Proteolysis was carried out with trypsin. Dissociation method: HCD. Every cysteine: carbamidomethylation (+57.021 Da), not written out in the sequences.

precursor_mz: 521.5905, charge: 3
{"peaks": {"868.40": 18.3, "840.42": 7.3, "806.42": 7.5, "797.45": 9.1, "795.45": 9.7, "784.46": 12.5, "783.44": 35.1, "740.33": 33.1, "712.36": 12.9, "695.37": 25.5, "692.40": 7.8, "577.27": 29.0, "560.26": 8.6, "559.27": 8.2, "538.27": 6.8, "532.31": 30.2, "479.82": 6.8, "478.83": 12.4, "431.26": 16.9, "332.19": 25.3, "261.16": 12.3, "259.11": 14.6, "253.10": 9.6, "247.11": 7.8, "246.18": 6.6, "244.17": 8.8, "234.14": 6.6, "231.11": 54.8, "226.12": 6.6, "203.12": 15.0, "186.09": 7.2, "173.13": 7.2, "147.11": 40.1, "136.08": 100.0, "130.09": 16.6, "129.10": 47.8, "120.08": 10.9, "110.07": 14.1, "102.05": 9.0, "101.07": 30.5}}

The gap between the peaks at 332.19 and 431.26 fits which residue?
Subtraction gives 99.07, which matches the residue mass of valine (V) (99.07).

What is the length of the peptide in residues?
It contains 12 residues.

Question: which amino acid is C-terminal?
K, that is, lysine.

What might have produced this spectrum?
[+42.0106]-QRYSYQYTVANK 99%

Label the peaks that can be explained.
147.11	y_1+
261.16	y_2+
332.19	y_3+
431.26	y_4+
532.31	y_5+
695.37	y_6+
577.27	b_4+
740.33	b_5+
868.40	b_6+
129.10	y_1-H2O+
130.09	y_1-NH3+
186.09	internal-AN
101.07	Imm-Q
136.08	Imm-Y